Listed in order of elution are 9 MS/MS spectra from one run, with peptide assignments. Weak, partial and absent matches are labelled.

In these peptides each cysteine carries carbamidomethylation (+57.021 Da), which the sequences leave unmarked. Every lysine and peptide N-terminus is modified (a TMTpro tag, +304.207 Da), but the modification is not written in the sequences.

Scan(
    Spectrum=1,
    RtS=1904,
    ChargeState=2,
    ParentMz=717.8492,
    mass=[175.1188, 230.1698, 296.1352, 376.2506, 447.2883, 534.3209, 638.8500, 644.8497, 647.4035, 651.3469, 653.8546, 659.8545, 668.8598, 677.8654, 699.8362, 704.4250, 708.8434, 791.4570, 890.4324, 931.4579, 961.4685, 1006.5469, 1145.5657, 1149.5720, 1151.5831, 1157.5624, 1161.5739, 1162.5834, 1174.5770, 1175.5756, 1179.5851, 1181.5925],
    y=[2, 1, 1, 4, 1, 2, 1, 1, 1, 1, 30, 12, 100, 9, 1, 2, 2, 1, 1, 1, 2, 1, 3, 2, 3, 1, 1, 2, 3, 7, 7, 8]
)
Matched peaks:
175.1188  y1+ +R
376.2506  b1+ +A
447.2883  b2+ +A
534.3209  b3+ +S
647.4035  b4+ +L
704.4250  b5+ +G
791.4570  b6+ +S
1006.5469  b8+ +SQ
890.4324  y9-H3PO4+
961.4685  y10-H3PO4+
668.8598  p-H3PO4++
708.8434  p-H2O++
Interpretation: AASLGSSQS[Phospho]SR, probability 50%; else AASLGSSQSS[Phospho]R, probability 45%
Same sequence; the site is what is uncertain.

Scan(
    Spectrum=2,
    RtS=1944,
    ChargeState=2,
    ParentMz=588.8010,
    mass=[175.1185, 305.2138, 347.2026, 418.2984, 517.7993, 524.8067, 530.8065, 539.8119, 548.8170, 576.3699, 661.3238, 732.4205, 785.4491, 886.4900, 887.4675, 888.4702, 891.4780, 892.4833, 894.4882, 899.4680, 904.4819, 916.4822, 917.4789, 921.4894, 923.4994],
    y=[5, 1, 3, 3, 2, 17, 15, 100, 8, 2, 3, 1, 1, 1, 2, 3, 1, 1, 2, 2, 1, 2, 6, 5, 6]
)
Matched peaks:
175.1185  y1+ +R
347.2026  y3+ +AT
418.2984  b1+ +I
576.3699  b3+ +SA
661.3238  y7-H3PO4+
732.4205  b5-H3PO4+
539.8119  p-H3PO4++
305.2138  cleaved tag
Interpretation: ISASS[Phospho]ATR, probability 55%; else ISAS[Phospho]SATR, probability 40%
Same sequence; the site is what is uncertain.

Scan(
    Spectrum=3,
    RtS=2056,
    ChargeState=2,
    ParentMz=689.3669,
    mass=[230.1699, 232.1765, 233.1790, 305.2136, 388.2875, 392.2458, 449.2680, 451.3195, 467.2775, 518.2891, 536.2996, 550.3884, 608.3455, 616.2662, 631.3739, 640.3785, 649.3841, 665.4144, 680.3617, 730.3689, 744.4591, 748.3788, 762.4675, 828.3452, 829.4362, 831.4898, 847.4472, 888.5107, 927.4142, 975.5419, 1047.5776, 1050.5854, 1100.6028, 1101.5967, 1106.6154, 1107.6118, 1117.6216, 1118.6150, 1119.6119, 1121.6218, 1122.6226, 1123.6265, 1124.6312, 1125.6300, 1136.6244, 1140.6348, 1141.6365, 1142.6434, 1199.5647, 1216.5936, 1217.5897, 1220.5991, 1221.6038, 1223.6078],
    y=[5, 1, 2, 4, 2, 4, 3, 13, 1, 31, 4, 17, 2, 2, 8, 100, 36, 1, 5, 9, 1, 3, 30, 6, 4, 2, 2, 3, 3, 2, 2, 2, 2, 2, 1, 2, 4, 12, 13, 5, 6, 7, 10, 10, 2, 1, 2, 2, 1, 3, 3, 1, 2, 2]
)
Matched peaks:
451.3195  y1+ +K
550.3884  y2+ +V
665.4144  y3+ +D
762.4675  y4+ +P
392.2458  b1+ +S
449.2680  b2+ +G
616.2662  b3+ +S[Phospho]
828.3452  b5+ +PD
927.4142  b6+ +V
744.4591  y4-H2O+
831.4898  y5-H3PO4+
888.5107  y6-H3PO4+
518.2891  b3-H3PO4+
730.3689  b5-H3PO4+
829.4362  b6-H3PO4+
640.3785  p-H3PO4++
680.3617  p-H2O++
305.2136  cleaved tag
Interpretation: SGS[Phospho]PDVK, probability 99%

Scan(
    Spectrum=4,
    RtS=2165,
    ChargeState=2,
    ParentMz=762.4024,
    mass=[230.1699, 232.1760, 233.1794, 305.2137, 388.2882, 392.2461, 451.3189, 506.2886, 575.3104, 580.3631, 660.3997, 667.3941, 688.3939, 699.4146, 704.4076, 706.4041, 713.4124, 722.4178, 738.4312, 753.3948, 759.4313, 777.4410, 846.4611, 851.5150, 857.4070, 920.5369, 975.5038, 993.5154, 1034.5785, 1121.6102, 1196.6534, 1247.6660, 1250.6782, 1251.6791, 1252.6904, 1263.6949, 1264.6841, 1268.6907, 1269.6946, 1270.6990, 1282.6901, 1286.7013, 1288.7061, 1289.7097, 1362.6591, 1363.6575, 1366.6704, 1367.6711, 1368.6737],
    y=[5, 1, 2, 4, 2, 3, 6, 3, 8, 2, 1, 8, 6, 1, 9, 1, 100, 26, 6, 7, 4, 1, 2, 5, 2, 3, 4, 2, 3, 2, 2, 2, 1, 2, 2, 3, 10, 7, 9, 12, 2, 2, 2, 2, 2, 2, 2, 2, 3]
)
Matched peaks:
451.3189  y1+ +K
580.3631  y2+ +E
667.3941  y3+ +S
738.4312  y4+ +A
851.5150  y5+ +L
392.2461  b1+ +S
506.2886  b2+ +N
857.4070  b5+ +S[Phospho]LA
920.5369  y6-H3PO4+
1034.5785  y7-H3PO4+
575.3104  b3-H3PO4+
688.3939  b4-H3PO4+
759.4313  b5-H3PO4+
846.4611  b6-H3PO4+
975.5038  b7-H3PO4+
713.4124  p-H3PO4++
753.3948  p-H2O++
305.2137  cleaved tag
Interpretation: SNS[Phospho]LASEK, probability 99%

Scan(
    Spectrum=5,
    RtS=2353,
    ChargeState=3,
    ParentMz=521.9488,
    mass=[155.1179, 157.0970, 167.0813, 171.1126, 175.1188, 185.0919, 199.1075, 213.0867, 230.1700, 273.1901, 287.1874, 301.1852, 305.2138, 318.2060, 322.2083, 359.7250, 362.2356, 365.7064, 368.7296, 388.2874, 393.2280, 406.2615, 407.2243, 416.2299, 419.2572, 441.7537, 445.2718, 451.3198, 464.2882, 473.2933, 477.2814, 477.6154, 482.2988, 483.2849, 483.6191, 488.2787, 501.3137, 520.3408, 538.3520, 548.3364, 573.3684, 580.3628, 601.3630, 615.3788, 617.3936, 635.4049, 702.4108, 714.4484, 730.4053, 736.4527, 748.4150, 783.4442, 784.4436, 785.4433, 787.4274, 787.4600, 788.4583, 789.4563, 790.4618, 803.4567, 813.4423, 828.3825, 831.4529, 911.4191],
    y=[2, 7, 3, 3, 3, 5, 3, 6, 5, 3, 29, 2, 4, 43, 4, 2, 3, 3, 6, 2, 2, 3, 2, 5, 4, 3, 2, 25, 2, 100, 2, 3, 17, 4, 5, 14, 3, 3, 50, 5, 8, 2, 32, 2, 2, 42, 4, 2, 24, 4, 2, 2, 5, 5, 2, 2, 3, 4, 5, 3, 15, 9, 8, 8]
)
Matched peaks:
451.3198  y1+ +K
538.3520  y2+ +S
635.4049  y3+ +P
318.2060  y3++
736.4527  y4+ +T
368.7296  y4++
362.2356  b1+ +G
419.2572  b2+ +G
828.3825  b5+ +S[Phospho]LE
520.3408  y2-H2O+
617.3936  y3-H2O+
359.7250  y4-H2O++
488.2787  b3-H3PO4+
601.3630  b4-H3PO4+
730.4053  b5-H3PO4+
831.4529  b6-H3PO4+
911.4191  b6-H2O+
157.0970  int(PS-CO)
167.0813  int(PS-H2O)
171.1126  int(TP-CO)
185.0919  int(PS)
199.1075  int(TP)
305.2138  cleaved tag
Interpretation: GGS[Phospho]LETPSK, probability 99%

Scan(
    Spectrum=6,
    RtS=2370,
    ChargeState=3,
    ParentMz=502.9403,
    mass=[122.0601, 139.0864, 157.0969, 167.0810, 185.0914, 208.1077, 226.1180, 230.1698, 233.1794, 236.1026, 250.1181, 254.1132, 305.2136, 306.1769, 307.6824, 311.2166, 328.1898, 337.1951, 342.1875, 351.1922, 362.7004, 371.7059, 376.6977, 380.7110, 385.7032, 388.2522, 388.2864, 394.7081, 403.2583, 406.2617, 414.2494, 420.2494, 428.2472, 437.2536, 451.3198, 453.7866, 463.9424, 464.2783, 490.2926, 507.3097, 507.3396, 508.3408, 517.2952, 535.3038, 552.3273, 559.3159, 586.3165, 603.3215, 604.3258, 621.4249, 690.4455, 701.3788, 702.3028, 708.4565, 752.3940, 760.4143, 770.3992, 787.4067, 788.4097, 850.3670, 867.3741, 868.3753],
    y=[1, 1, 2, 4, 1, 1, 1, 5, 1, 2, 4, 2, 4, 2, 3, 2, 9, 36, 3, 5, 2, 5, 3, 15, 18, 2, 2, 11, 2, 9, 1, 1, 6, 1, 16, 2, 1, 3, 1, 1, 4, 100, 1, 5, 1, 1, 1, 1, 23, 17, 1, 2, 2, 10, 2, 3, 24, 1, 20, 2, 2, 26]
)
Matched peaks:
451.3198  y1+ +K
508.3408  y2+ +G
621.4249  y3+ +L
311.2166  y3++
708.4565  y4+ +S
403.2583  y5++ +P
406.2617  b1+ +T
535.3038  b2+ +E
702.3028  b3+ +S[Phospho]
690.4455  y4-H2O+
517.2952  b2-H2O+
604.3258  b3-H3PO4+
701.3788  b4-H3PO4+
788.4097  b5-H3PO4+
868.3753  b5-H2O+
507.3097  a2+
157.0969  int(PS-CO)
167.0810  int(PS-H2O)
185.0914  int(PS)
305.2136  cleaved tag
Interpretation: TES[Phospho]PSLGK, probability 99%

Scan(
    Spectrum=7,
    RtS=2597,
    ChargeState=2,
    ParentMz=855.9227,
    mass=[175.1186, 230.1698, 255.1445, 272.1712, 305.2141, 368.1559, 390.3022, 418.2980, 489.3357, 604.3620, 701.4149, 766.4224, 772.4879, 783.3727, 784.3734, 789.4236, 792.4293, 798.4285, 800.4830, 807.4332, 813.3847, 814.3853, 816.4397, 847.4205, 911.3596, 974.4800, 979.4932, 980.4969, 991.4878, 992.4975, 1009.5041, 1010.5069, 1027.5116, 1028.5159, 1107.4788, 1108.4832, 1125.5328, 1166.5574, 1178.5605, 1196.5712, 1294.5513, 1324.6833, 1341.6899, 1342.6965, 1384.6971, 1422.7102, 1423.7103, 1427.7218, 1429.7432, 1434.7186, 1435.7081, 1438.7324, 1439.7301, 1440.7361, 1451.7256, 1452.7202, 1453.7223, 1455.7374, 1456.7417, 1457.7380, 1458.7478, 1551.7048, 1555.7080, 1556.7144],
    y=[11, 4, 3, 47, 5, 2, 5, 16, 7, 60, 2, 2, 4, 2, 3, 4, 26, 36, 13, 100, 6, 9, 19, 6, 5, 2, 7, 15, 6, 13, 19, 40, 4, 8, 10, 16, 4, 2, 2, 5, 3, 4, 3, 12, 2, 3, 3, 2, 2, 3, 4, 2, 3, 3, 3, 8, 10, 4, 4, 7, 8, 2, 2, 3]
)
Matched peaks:
175.1186  y1+ +R
272.1712  y2+ +P
911.3596  y9+
1107.4788  y11+ +PV
418.2980  b1+ +L
489.3357  b2+ +A
604.3620  b3+ +D
701.4149  b4+ +P
800.4830  b5+ +V
255.1445  y2-NH3+
813.3847  y9-H3PO4+
1009.5041  y11-H3PO4+
1341.6899  b12-H3PO4+
390.3022  a1+
772.4879  a5+
305.2141  cleaved tag
Interpretation: LADPVPSGGSSS[Phospho]PR, probability 80%; else LADPVPS[Phospho]GGSSSPR, probability 10%
Same sequence; the site is what is uncertain.

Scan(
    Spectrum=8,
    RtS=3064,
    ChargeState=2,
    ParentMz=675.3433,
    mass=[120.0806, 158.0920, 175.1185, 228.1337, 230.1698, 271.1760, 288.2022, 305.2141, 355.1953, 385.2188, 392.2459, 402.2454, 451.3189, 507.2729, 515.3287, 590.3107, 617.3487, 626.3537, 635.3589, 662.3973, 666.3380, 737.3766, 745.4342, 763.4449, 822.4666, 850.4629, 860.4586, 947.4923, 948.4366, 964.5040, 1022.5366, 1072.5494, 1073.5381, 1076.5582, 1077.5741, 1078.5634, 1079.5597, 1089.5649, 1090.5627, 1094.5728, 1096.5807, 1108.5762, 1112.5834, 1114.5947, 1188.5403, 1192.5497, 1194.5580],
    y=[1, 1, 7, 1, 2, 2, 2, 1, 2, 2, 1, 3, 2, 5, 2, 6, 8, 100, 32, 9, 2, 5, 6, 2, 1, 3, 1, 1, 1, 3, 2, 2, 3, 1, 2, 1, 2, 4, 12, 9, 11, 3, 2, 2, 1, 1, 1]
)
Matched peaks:
175.1185  y1+ +R
288.2022  y2+ +L
402.2454  y3+ +N
515.3287  y4+ +I
662.3973  y5+ +F
392.2459  b1+ +S
507.2729  b2+ +D
948.4366  b5+ +T[Phospho]FI
158.0920  y1-NH3+
271.1760  y2-NH3+
385.2188  y3-NH3+
745.4342  y6-H3PO4+
860.4586  y7-H3PO4+
590.3107  b3-H3PO4+
737.3766  b4-H3PO4+
850.4629  b5-H3PO4+
964.5040  b6-H3PO4+
626.3537  p-H3PO4++
666.3380  p-H2O++
228.1337  int(IN)
120.0806  immonium F
305.2141  cleaved tag
Interpretation: SDT[Phospho]FINLR, probability 99%

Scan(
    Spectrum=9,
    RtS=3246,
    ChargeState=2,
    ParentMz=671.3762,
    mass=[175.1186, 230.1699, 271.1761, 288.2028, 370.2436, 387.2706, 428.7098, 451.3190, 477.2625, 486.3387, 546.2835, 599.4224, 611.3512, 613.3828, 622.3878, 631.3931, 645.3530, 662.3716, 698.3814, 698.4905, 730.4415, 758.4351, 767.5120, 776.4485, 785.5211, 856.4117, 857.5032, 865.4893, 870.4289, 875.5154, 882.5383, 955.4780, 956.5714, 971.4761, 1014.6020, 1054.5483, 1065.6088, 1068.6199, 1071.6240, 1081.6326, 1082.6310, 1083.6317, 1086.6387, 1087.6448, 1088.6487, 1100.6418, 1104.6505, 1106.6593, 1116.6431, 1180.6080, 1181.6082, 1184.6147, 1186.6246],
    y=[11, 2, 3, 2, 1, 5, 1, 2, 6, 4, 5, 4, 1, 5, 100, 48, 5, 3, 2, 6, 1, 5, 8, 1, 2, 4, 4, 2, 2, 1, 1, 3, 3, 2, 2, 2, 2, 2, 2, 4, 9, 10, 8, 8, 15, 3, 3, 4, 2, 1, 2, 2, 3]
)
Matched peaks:
175.1186  y1+ +R
288.2028  y2+ +L
387.2706  y3+ +V
486.3387  y4+ +V
599.4224  y5+ +I
698.4905  y6+ +V
865.4893  y7+ +S[Phospho]
477.2625  b2+ +GD
856.4117  b5+ +S[Phospho]VI
955.4780  b6+ +V
1054.5483  b7+ +V
271.1761  y2-NH3+
370.2436  y3-NH3+
767.5120  y7-H3PO4+
882.5383  y8-H3PO4+
546.2835  b3-H3PO4+
645.3530  b4-H3PO4+
758.4351  b5-H3PO4+
857.5032  b6-H3PO4+
956.5714  b7-H3PO4+
622.3878  p-H3PO4++
662.3716  p-H2O++
Interpretation: GDS[Phospho]VIVVLR, probability 99%

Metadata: Sample from Homo sapiens. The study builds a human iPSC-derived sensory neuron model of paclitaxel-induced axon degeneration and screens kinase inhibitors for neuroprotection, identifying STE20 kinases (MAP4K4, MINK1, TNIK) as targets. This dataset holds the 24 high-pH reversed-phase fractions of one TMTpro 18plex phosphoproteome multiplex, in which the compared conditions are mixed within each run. Conditions of this sample: run type: fraction series; extract: Fe-NTA phosphopeptide enrichment; fraction: 16. The protease here was trypsin. Run on Orbitrap Ascend, fragmented with HCD.